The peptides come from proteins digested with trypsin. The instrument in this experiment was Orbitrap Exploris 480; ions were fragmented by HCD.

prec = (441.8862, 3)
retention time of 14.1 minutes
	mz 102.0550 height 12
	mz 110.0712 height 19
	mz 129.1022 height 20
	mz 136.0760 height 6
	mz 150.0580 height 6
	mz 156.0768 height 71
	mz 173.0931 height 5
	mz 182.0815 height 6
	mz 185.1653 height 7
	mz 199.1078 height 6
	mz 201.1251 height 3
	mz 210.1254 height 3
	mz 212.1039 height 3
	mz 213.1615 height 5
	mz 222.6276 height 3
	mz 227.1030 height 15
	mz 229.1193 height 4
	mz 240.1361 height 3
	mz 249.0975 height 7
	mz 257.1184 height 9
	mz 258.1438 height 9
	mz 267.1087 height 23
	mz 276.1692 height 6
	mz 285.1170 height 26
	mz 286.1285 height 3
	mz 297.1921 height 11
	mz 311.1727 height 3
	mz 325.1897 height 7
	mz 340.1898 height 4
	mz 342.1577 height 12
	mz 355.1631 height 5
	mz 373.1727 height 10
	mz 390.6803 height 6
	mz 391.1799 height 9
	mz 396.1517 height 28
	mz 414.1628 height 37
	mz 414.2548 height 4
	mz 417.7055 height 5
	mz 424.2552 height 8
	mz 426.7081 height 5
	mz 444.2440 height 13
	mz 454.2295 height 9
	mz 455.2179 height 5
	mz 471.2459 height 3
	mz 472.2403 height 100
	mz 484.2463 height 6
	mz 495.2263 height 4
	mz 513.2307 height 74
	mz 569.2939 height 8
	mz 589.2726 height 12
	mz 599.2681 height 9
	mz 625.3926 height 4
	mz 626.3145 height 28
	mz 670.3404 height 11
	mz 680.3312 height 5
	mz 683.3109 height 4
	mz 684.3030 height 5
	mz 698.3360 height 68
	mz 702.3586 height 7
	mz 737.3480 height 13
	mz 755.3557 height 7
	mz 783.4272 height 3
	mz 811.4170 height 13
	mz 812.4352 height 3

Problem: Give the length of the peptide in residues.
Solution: Number of residues: 11.

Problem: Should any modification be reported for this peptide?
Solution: None to report.

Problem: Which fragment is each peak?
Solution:
y1 156.0768
y2 285.1170
y3 414.1628
y4 513.2307
y4^2+ 257.1184
y5 626.3145
y6 755.3557
y7^2+ 426.7081
b2 258.1438
b3 373.1727
b4 472.2403
b5 569.2939
b6 698.3360
b7 811.4170
y2-18 267.1087
y3-18 396.1517
y6-18 737.3480
y7-18^2+ 417.7055
y10-18^2+ 589.2726
b2-18 240.1361
b3-18 355.1631
b4-18 454.2295
b4-17 455.2179
b6-18 680.3312
a4 444.2440
a6 670.3404
a7 783.4272
internal IV-28 185.1653
internal PE-28 199.1078
internal VE-28 201.1251
internal IV 213.1615
internal PE 227.1030
internal VE 229.1193
internal EIVE 471.2459
imm(E) 102.0550
imm(H) 110.0712

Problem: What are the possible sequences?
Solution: {"KEDVPEIVEEH": "99%"}

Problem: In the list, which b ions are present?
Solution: b2, b3, b4, b5, b6 and b7.

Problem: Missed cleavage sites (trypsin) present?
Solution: 1 altogether: after K1.

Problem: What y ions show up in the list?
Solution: y1, y2, y3, y4, y5, y6 and y7.